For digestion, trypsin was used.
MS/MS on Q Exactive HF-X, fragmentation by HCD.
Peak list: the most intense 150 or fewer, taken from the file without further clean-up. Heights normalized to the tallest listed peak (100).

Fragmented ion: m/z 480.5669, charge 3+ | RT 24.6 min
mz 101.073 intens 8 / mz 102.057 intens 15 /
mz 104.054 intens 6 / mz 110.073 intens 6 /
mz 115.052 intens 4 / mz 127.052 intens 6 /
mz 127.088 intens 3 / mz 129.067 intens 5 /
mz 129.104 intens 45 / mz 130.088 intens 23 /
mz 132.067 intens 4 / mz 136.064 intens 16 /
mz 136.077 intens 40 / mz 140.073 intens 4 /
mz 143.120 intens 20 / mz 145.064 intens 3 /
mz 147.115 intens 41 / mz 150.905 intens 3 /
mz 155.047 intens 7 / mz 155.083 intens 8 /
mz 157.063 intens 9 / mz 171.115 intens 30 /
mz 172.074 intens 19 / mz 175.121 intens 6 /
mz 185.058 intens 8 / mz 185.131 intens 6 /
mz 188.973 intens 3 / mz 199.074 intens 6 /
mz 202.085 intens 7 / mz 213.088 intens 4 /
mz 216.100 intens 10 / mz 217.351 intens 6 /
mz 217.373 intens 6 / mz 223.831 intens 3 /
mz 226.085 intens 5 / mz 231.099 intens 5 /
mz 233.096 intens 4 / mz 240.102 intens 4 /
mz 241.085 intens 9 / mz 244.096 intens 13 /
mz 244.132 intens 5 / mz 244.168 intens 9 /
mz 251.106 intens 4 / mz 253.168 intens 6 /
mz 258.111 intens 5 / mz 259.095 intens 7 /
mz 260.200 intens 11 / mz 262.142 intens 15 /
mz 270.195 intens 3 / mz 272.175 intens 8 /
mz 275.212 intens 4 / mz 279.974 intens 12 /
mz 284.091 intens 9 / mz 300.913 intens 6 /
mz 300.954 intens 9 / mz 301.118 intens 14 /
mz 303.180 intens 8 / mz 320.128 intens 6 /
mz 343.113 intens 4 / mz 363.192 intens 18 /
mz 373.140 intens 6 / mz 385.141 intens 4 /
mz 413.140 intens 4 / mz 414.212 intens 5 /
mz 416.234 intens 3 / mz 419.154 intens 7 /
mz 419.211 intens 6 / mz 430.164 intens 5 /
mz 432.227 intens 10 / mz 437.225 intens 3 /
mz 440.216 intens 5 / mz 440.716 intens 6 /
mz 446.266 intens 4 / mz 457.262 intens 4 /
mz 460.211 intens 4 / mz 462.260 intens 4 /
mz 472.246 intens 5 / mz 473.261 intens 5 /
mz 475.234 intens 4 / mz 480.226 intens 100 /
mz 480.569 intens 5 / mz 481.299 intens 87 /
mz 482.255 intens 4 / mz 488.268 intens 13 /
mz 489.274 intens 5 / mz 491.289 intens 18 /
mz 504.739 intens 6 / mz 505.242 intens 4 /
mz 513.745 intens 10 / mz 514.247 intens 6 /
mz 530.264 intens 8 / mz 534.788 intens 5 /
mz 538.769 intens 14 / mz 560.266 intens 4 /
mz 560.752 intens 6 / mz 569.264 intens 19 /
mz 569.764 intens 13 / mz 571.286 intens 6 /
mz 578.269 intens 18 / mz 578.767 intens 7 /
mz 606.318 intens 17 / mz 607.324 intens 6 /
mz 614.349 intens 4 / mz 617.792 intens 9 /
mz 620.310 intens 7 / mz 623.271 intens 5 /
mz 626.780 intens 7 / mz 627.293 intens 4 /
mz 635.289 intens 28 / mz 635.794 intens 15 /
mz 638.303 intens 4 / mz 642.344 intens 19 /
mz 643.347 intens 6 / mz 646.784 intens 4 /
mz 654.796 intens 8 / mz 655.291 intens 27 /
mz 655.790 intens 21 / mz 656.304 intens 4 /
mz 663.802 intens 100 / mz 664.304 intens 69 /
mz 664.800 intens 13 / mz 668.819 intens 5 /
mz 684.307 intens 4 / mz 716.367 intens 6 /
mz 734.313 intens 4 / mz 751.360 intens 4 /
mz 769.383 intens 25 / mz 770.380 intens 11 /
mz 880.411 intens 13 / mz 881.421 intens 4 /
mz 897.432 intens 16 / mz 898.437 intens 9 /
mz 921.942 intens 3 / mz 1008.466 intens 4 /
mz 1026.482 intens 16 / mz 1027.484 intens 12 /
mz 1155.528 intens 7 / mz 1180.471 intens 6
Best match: LGNEEQYDKTDK (firm, 99%)
PTMs: none | Mass error: +14.8 ppm | Matched intensity: 58% | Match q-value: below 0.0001 | Observed mass: 1438.679 Da | Order not shown by the fragments: none
Ion assignments: 663.802 is y(11)^2, 664.304 is y(11)^2 M+1, 129.104 is y(1)-H2O, 147.115 is y(1), 136.077 is imm. Y, 171.115 is b(2), 635.289 is y(10)^2, 655.291 is y(11)-NH3^2, 769.383 is y(6), 130.088 is y(1)-NH3, 655.790 is y(11)-NH3^2 M+1, 143.120 is a(2), 172.074 is int(GN), 569.264 is y(9)-H2O^2, 363.192 is y(3), 578.269 is y(9)^2, 491.289 is y(4), 606.318 is y(5), 897.432 is y(7), 1026.482 is y(8), 262.142 is y(2), 635.794 is y(10)^2 M+1, 102.057 is imm. E, 301.118 is int(GNE), 244.096 is int(NE), 569.764 is y(9)-H2O^2 M+1, 664.800 is y(11)^2 M+2, 880.411 is y(7)-NH3, 1027.484 is y(8) M+1, 770.380 is y(6) M+1, 216.100 is int(NE-CO), 513.745 is y(8)^2, 898.437 is y(7) M+1, 241.085 is int(EE-H2O), 654.796 is y(11)-H2O^2, 101.073 is imm. Q, 1155.528 is y(9), 626.780 is y(10)-NH3^2, 259.095 is int(EE), 578.767 is y(9)^2 M+1, 373.140 is int(NEE), 607.324 is y(5) M+1, 440.716 is y(7)-NH3^2, 504.739 is y(8)-H2O^2, 514.247 is y(8)^2 M+1, 440.216 is y(7)-H2O^2, 430.164 is int(GNEE), 244.132 is y(2)-H2O, 226.085 is int(NE-H2O), 480.569 is prec^3, 258.111 is int(EQ), 231.099 is int(EE-CO), 1008.466 is y(8)-H2O, 460.211 is int(DKTD), 240.102 is int(EQ-H2O), 505.242 is y(8)-H2O^2 M+1, 881.421 is y(7)-NH3 M+1